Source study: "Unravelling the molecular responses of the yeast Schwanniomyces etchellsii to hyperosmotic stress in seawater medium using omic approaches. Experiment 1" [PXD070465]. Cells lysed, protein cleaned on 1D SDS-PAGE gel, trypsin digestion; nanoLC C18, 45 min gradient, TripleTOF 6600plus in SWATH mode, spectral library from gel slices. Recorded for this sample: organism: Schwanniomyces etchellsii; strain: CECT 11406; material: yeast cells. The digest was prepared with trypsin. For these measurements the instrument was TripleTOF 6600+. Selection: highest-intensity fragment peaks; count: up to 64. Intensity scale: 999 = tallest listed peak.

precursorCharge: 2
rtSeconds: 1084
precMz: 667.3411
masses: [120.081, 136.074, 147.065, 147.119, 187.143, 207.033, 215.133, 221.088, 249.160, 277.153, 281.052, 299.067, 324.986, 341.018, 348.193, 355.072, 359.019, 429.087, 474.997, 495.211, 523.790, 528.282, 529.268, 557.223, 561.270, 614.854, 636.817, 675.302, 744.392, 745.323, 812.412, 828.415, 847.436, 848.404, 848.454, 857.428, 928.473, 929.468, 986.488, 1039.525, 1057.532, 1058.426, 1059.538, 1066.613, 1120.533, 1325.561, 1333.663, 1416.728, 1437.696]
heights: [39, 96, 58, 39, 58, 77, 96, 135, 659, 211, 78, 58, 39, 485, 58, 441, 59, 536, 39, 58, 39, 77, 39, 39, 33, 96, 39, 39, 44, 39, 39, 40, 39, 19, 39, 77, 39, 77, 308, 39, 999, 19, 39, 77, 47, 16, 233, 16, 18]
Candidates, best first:
#1 YIAGTSNVYFAK, 0.90
Formula: C63H92N14O18; Monoisotopic mass: 1332.6714 Da; Observed mass: 1332.668 Da
Peak annotations: 120.081 = F immonium; 136.074 = Y immonium; 249.160 = a2; 277.153 = b2; 348.193 = b3; 528.282 = y4; 529.268 = y10^2+; 828.415 = y7; 929.468 = y8; 986.488 = y9; 1039.525 = y10-H2O; 1057.532 = y10